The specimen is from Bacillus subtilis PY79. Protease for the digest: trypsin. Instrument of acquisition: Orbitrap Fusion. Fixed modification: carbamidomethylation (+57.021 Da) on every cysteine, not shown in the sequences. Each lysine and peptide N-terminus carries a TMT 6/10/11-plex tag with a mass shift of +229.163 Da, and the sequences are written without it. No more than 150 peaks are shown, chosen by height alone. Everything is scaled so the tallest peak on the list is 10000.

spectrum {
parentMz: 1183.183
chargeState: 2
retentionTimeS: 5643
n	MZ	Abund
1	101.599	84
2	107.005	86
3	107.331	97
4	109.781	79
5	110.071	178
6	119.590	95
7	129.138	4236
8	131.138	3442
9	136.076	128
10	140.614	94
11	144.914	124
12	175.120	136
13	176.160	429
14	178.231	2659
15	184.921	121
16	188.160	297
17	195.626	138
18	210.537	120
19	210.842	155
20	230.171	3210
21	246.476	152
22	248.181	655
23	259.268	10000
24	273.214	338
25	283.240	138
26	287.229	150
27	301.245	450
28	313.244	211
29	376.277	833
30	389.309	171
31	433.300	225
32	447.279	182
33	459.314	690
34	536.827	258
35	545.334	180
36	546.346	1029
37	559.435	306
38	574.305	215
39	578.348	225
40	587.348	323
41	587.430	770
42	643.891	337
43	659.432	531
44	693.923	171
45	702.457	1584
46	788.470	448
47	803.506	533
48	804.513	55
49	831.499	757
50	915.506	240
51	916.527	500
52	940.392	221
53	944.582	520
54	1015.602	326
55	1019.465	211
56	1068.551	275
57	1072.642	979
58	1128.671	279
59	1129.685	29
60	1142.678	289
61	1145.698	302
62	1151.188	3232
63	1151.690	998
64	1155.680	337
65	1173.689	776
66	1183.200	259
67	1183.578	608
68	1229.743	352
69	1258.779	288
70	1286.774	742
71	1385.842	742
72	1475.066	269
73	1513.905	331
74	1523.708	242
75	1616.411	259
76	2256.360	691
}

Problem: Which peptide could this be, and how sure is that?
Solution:
1) KDELQTIVQELSM[Oxidation]K - confident, 99%

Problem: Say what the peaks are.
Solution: 129.138 (reporter ion); 131.138 (reporter ion); 230.171 (intact tag); 376.277 (y1); 459.314 (y2-CH4SO); 546.346 (y3-CH4SO); 559.435 (a1); 587.430 (b1); 643.891 (b7 2+); 659.432 (y4-CH4SO); 702.457 (b2); 788.470 (y5-CH4SO); 803.506 (a3); 804.513 (a3 13C); 831.499 (b3); 916.527 (y6-CH4SO); 944.582 (b4); 1015.602 (y7-CH4SO); 1072.642 (b5); 1145.698 (a6); 1151.188 (precursor-CH4SO 2+); 1151.690 (precursor-CH4SO 2+ 13C); 1155.680 (b6-H2O); 1173.689 (b6); 1258.779 (a7); 1286.774 (b7); 1385.842 (b8); 1513.905 (b9)

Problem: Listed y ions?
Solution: y1.

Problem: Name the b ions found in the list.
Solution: b1, b2, b3, b4, b5, b6, b7, b8 and b9.

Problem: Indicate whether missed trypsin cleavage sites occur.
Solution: 1 altogether: after K1.

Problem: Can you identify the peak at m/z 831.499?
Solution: The annotation at m/z 831.499 is b3, which stands for the first 3 residues (KDE), charge 1+.